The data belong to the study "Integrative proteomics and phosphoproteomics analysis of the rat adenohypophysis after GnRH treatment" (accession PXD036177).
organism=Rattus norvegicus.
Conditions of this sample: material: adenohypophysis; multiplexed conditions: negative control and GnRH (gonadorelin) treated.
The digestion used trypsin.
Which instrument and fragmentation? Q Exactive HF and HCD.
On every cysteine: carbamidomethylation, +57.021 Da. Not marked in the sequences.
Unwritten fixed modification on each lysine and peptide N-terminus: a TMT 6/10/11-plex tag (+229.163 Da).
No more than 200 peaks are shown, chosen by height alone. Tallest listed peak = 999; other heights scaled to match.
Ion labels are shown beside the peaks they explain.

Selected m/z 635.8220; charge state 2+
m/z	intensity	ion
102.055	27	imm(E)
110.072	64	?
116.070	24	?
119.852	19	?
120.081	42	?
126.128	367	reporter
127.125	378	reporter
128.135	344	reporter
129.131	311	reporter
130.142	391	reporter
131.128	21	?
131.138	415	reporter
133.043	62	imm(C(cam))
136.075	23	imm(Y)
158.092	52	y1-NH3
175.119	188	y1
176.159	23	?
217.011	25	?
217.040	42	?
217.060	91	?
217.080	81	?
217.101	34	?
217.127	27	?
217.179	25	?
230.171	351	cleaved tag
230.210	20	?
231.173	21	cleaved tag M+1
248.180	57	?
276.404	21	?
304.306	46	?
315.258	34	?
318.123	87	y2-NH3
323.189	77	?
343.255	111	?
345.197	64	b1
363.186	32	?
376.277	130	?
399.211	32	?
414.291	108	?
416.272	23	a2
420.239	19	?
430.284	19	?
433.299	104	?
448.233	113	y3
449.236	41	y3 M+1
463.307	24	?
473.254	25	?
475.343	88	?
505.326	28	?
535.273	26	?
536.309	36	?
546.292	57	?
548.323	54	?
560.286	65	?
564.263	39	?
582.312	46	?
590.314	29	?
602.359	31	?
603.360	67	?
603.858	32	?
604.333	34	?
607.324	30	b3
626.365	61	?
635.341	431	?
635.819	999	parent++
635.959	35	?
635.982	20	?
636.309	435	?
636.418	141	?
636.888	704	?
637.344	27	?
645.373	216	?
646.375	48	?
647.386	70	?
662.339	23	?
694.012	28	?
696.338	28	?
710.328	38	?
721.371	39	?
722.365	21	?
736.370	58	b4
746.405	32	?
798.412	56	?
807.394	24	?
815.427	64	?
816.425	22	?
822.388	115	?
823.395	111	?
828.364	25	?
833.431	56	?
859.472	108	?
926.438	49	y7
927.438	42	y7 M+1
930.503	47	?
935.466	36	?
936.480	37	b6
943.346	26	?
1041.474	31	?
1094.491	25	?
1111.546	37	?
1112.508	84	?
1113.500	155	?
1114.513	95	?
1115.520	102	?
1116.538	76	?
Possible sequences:
1) DVYESLCR 99%
Mods: only the fixed ones
Theoretical neutral mass: 1269.6226 Da
Mass error: +5.4 ppm
Explained intensity: 44%
Bonds covered: 6 of 7
Apparently also in the isolation window: GCVVTSVESNPDGK, 3+, precursor 636.34. Ions: y1 376.277, y2 433.299, b3 546.292, y3 548.323, y4 645.373, b5 746.405